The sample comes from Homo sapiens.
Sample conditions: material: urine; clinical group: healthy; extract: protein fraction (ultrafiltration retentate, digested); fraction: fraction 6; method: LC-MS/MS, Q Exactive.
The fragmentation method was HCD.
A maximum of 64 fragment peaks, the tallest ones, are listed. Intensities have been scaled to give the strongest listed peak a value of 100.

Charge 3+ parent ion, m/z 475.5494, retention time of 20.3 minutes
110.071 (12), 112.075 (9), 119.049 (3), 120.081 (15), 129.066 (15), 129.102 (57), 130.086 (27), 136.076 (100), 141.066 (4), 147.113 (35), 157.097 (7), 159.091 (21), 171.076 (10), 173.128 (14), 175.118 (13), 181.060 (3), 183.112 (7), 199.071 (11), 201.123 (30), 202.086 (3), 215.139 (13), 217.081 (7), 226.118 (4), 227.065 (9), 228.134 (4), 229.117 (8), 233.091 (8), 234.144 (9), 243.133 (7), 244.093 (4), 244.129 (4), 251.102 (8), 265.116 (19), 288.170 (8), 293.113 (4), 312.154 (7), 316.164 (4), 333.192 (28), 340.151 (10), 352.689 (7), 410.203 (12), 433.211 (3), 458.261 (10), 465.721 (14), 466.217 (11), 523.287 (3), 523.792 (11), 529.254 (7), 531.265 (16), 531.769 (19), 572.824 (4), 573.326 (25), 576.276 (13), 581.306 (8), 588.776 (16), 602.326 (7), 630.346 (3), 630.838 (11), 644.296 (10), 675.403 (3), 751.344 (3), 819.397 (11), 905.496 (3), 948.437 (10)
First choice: M[+15.9949]TDLEDKNEWK
Est. probability: 0.99
Modified residues: oxidation on M1 | Chemical formula: C60H93N15O23S | Theoretical neutral mass: 1423.6289 Da | Intensity explained: 38% | Protein match: Vesicular integral-membrane protein VIP36 (LMAN2, Q12907) | Neutral mass: 1423.626 Da | Order not fixed by the main ion series: M1-T2, N8-E9
Annotated peaks: 129.102 -> y1-18, 147.113 -> y1, 333.192 -> y2, 130.086 -> y1-17, 159.091 -> immonium W, 531.769 -> y8^2+i, 588.776 -> y9^2, 531.265 -> y8^2, 465.721 -> y7-18^2, 576.276 -> y4, 410.203 -> y6^2, 819.397 -> y6, 466.217 -> y7-17^2, 948.437 -> y7, 352.689 -> y5^2, 316.164 -> y2-17